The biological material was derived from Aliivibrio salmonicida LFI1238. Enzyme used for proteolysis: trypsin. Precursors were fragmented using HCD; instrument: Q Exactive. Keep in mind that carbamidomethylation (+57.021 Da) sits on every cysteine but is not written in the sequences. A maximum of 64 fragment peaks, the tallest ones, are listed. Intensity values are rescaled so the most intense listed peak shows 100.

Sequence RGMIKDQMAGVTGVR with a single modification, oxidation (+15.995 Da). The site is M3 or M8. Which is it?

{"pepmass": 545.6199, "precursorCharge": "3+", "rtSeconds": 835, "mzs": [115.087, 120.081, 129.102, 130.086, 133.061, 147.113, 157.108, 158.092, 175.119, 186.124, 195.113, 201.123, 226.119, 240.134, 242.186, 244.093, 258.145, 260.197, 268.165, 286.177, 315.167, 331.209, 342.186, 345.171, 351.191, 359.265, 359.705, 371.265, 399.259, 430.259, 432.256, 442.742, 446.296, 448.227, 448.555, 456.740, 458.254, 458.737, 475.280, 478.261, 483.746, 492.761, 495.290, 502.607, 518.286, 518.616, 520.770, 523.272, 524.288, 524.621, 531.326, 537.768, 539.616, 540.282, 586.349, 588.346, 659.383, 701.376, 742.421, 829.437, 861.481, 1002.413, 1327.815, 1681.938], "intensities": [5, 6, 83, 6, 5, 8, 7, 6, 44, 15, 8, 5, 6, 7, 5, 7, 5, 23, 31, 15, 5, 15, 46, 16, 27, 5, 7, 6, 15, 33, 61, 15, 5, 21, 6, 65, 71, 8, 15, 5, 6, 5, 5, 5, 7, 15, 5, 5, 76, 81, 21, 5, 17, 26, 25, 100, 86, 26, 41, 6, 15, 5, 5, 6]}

b6^2 at 351.191, b4 at 458.254 and b6 at 701.376 can be matched with the modification on M8, but not with it on M3. Answer: M8 (RGMIKDQM[+15.9949]AGVTGVR).

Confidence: secure
Identified fragments: {"y1": 175.119, "y3": 331.209, "y4": 432.256, "y5": 531.326, "y6": 588.346, "y7": 659.383, "b3": 345.171, "b4": 458.254, "b5": 586.349, "b6": 701.376, "b6^2": 351.191, "b7": 829.437, "y1-H2O": 157.108, "y1-NH3": 158.092, "y8-CH4SO": 742.421, "y9-H2O^2": 458.737, "b6-H2O^2": 342.186, "a4": 430.259, "precursor-CH4SO^3": 524.288, "precursor-H2O^3": 539.616, "int VT": 201.123, "int GVT-H2O": 240.134, "int IK": 242.186, "int DQ": 244.093, "int GVT": 258.145, "int GVTG": 315.167, "precursor-CH4SO^3+i": 524.621}